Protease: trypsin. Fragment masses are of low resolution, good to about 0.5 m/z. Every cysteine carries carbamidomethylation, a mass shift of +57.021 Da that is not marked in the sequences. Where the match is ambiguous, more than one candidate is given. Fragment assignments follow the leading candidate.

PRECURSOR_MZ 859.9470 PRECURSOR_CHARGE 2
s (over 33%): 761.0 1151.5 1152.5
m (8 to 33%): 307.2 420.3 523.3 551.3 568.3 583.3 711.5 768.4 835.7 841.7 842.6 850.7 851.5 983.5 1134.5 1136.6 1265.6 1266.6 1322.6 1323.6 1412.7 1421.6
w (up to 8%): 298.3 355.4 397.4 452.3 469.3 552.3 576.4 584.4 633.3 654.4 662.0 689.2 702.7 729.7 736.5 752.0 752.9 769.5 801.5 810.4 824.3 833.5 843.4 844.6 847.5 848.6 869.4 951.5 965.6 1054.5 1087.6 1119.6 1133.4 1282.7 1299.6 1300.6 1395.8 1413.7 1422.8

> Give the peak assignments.
* 307.2 = y_2 +CK
* 420.3 = y_3 +I
* 583.3 = y_4 +Y
* 654.4 = y_5 +A
* 768.4 = y_6 +N
* 869.4 = y_7 +T
* 983.5 = y_8 +N
* 1054.5 = y_9 +A
* 1151.5 = y_10 +P
* 576.4 = y_10²⁺
* 1265.6 = y_11 +N
* 633.3 = y_11²⁺
* 1322.6 = y_12 +G
* 662.0 = y_12²⁺
* 1421.6 = y_13 +V
* 711.5 = y_13²⁺
* 761.0 = y_14²⁺ +V
* 810.4 = y_15²⁺ +V
* 298.3 = b_3 +VVV
* 397.4 = b_4 +V
* 568.3 = b_6 +GN
* 736.5 = b_8 +PA
* 951.5 = b_10 +NT
* 1136.6 = b_12 +NA
* 1299.6 = b_13 +Y
* 1412.7 = b_14 +I
* 1134.5 = y_10-NH3
* 551.3 = b_6-NH3
* 833.5 = b_9-NH3
* 1119.6 = b_12-NH3
* 1282.7 = b_13-NH3
* 1395.8 = b_14-NH3
* 552.3 = b_6-NH3 13C
* 584.4 = y_4 13C
* 769.5 = y_6 13C
* 1152.5 = y_10 13C
* 1266.6 = y_11 13C
* 1300.6 = b_13 13C
* 1323.6 = y_12 13C
* 1413.7 = b_14 13C
* 1422.8 = y_13 13C

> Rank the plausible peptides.
VVVVGNPANTNAYICK (confidence 99%)